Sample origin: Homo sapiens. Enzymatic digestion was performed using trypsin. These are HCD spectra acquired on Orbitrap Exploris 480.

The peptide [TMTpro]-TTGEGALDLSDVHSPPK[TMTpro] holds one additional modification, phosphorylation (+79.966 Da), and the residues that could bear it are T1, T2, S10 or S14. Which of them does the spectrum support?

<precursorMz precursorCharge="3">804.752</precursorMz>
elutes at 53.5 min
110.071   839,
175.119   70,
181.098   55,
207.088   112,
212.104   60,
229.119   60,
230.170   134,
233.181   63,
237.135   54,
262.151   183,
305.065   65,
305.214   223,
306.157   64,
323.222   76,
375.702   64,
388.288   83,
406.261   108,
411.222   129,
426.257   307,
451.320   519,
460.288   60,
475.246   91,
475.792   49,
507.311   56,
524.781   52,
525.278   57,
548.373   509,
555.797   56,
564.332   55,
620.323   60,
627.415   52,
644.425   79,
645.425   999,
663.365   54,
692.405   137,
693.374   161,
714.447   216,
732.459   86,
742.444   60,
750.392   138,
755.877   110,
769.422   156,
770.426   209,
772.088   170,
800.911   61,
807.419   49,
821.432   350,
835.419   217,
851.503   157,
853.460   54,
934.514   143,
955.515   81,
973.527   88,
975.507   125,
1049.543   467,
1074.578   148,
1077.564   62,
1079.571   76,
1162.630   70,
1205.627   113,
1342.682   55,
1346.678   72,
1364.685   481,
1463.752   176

The modified residue is S14: [TMTpro]-TTGEGALDLSDVHS[Phospho]PPK[TMTpro]. Putting the modification on S14 matches y5^2 at 475.246, b11 at 1364.685 and b12 at 1463.752; putting it on S10 does not. The assignment to S14 agrees with b6 at 821.432, b8 at 1049.543 and b11 at 1364.685, while the assignment to T2 does not. b6 at 821.432, b8 at 1049.543 and b11 at 1364.685 can be explained by S14 but not by T1.

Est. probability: 99%
Assigned peaks: imm(H) 110.071; int. LD 229.119; int. VH 237.135; int. HS[Phospho] 305.065; whole tag 305.214; b1 406.261; y5-98^2 426.257; y1 451.320; y5^2 475.246; y6-98^2 475.792; b2 507.311; y6^2 524.781; y2 548.373; b3 564.332; y3-18 627.415; y3 645.425; b4 693.374; y4-98 714.447; b5 750.392; precursor-98^3 772.088; b13^2 800.911; b6 821.432; b14-98^2 835.419; y5-98 851.503; b7 934.514; b8 1049.543; b9 1162.630; b11-18 1346.678; b11 1364.685; b12 1463.752